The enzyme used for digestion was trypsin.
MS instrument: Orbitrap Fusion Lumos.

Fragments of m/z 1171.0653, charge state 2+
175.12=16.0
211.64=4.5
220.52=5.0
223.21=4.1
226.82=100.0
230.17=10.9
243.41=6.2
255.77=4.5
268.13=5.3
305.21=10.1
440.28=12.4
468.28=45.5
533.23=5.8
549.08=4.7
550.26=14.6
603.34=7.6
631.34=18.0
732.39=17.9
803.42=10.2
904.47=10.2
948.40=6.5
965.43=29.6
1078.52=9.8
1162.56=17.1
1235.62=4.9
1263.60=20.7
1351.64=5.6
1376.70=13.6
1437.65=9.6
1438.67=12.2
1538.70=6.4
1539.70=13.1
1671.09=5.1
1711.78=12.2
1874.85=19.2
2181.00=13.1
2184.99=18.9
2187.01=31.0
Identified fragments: 175.12 (y1), 305.21 (tag ion), 440.28 (a1), 468.28 (b1), 533.23 (y4-NH3), 550.26 (y4), 603.34 (a2), 631.34 (b2), 732.39 (b3), 803.42 (b4), 904.47 (b5), 948.40 (y9-NH3), 965.43 (y9), 1078.52 (b7), 1162.56 (prec-NH3++), 1235.62 (a9), 1263.60 (b9), 1376.70 (b10), 1437.65 (y14), 1538.70 (y15)
Likeliest peptide: [TMTpro]-YYTATSSGQLPSGSSPYDR (0.99)
Mods: a TMTpro tag on the N-terminus
Chemical formula: C96[13C]7H154N24[15N]2O36
Calculated monoisotopic mass: 2340.1195 Da
Error: -1.5 ppm
Share of listed intensity explained: 51%
Bonds covered: 10 of 18
Neutral mass: 2340.116 Da